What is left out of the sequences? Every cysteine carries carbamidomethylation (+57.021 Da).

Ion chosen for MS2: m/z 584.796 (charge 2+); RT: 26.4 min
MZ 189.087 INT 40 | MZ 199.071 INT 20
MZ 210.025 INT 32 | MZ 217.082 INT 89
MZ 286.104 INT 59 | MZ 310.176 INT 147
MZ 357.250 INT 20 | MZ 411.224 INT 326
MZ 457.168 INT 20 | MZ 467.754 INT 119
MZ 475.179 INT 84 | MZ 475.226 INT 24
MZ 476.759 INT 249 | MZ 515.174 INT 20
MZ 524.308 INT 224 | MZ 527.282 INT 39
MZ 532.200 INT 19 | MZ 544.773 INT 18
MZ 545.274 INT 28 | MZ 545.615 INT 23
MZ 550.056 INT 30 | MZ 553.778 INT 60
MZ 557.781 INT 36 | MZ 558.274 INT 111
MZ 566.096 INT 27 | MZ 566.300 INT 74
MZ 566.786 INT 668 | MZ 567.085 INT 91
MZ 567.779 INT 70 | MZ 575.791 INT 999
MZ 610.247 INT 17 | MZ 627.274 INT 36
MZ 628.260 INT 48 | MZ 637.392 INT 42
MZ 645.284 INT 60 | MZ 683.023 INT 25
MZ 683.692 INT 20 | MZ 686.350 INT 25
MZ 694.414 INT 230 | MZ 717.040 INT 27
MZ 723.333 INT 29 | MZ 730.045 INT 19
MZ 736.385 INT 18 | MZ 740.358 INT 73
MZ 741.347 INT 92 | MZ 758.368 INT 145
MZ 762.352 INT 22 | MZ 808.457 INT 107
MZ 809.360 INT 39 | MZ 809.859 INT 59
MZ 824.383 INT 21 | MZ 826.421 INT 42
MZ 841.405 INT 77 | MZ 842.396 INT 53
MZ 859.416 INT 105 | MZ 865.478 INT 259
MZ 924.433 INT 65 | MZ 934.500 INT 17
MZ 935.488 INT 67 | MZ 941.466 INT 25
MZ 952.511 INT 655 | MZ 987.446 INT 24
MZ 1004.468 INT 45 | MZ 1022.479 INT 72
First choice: DTSGNGLLTYK
Probability correct: 0.99
PTMs: none
Elemental formula: C50H81N13O19
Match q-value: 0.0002
Species: Staphylococcus aureus
Measured neutral mass: 1167.577 Da
Cleavage: one end was not made by the enzyme
Marked peaks: y2 (310.176), y3 (411.224), y4 (524.308), y5 (637.392), y6 (694.414), y7 (808.457), y8 (865.478), y9 (952.511), y9++ (476.759), y10++ (527.282), b2 (217.082), b5 (475.179), b6 (532.200), b7 (645.284), b8 (758.368), b9 (859.416), b10 (1022.479), y9-H2O (934.500), y9-NH3 (935.488), y9-H2O++ (467.754), b2-H2O (199.071), b3-H2O (286.104), b5-H2O (457.168), b6-NH3 (515.174), b7-H2O (627.274), b7-NH3 (628.260), b8-H2O (740.358), b8-NH3 (741.347), b9-H2O (841.405), b9-NH3 (842.396), b10-H2O (1004.468), a2 (189.087), prec-H2O++ (575.791)

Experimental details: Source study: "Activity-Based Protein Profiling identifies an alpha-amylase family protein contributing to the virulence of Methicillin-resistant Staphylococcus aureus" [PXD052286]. The specimen is from Staphylococcus aureus. Conditions of this sample: strain: USA300 JE2; material: cells; medium: tryptic soy agar with 100 mM MgCl2; time: 24 h growth; extract: streptavidin enrichment of probe-labelled proteins. Proteins were proteolysed with trypsin. Instrument: LTQ Orbitrap, CID.